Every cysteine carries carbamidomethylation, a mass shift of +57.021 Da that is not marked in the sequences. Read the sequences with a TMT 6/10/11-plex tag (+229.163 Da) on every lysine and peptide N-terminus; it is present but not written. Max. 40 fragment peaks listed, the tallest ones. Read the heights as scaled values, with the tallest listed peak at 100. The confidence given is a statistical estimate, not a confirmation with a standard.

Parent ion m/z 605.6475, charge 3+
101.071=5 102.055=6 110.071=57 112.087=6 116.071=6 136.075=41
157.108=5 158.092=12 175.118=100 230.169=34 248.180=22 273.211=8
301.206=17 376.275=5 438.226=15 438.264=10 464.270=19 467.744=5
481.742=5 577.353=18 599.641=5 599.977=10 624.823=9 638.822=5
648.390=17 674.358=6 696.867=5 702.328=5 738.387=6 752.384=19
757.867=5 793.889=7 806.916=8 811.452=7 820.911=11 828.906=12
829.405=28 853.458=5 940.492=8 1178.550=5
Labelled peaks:
mz,ion
175.12,y1 +R
853.46,y7
757.87,y12^2
301.21,b1 +A
464.27,b2 +Y
577.35,b3 +I
648.39,b4 +A
811.45,b5 +Y
820.91,b12^2
157.11,y1-H2O
158.09,y1-NH3
273.21,a1
599.64,precursor-H2O^3
599.98,precursor-NH3^3
101.07,imm. Q
110.07,imm. H
112.09,imm. R-NH3
136.08,imm. Y
230.17,cleaved tag
Leading candidate: AYIAYELNSVQHR with a sodium ion in place of a proton (+21.982 Da) (unlocalised) (confidence 0.90)
Source protein: Acetyl-CoA carboxylase 1 (Acaca, Q5SWU9)
Species: Mus musculus

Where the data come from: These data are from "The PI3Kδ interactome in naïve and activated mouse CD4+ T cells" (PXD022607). The sample derives from Mus musculus. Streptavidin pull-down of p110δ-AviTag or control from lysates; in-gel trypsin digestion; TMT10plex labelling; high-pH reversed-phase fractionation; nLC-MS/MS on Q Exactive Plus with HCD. Sample details: material: CD4+ T cell blasts; extract: streptavidin affinity purification; mixed: p110δ-AviTag vs control pull-down, unstimulated vs TCR-stimulated. Digested with trypsin. Instrument and fragmentation method: Q Exactive Plus, HCD.